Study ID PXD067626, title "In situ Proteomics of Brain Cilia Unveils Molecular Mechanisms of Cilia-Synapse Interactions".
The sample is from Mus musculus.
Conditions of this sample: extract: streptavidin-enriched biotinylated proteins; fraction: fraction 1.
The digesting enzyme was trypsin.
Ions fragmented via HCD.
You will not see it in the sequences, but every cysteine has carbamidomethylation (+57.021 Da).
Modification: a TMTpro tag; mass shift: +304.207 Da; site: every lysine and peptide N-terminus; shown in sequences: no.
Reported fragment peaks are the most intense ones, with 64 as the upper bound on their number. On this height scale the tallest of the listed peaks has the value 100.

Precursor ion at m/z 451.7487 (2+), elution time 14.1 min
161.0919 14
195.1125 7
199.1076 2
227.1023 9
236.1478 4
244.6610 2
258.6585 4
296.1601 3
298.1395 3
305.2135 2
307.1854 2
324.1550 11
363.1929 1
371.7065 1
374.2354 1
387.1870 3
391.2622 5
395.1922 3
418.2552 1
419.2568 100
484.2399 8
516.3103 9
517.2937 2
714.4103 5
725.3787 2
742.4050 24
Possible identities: not identified